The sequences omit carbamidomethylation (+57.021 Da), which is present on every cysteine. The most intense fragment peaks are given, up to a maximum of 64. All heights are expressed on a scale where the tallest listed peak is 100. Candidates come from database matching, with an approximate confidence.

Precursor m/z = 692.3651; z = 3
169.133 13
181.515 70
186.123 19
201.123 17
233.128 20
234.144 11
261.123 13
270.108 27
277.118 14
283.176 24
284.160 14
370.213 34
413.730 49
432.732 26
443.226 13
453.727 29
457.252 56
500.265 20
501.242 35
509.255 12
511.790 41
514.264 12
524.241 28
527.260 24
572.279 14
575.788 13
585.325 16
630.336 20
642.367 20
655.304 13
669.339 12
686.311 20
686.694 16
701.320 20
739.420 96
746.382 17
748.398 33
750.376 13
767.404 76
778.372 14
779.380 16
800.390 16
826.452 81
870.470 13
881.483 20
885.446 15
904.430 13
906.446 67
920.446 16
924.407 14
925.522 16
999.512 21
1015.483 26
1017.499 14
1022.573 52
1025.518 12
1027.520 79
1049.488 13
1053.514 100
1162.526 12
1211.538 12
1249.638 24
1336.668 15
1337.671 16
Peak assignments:
- y4, 457.252
- y6 +GK, 642.367
- y7 +P, 739.420
- y7^2+, 370.213
- y8 +S, 826.452
- y8^2+, 413.730
- y9 +V, 925.522
- y10 +P, 1022.573
- y10^2+, 511.790
- y11^2+ +F, 585.325
- b5, 630.336
- b7 +FE, 906.446
- b7^2+, 453.727
- b8 +F, 1053.514
- b8^2+, 527.260
- b9^2+ +P, 575.788
- b10 +V, 1249.638
- b11 +S, 1336.668
- a8, 1025.518
- parent-17^3+, 686.694
- internal GK, 186.123
- internal FE, 277.118
- internal PGK, 283.176
- internal PVS, 284.160
- b11 isotope, 1337.671
Sequence: TRFPQFEFPVSPGKPGQR (0.90)
Chemical formula: C96H143N27O25 | Precursor mass error: -0.7 ppm | Cleavages seen: 8 of 17 | Protein match: Phosphoglycerate mutase (CHLRE_06g293150v5, A0A2K3DQE1) | Location: 245-262 | Taxon: Chlamydomonas reinhardtii | Neutral mass: 2074.073 Da
Looks chimeric with: SLREGEVVEFEVEAGPDGR, 3+, precursor 692.34. Ions: b2 201.123, y5 501.242, y6 572.279, y7 701.320, y8 800.390, b8 870.470, b9 999.512

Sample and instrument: Source species: Chlamydomonas reinhardtii. Recorded for this sample: strain: CC-4422 (dhc1b-3, mt+); genotype: dhc1b-3 temperature-sensitive dynein-2 heavy chain mutant; material: cilia; treatment: 34 °C for 10 hours, in situ DSSO cross-linking; medium: Tris-acetate-phosphate (TAP); extract: DSSO cross-linked peptides, size exclusion chromatography fraction; fraction: SEC C4. Digestion of the proteins employed trypsin. Measured on Orbitrap Eclipse.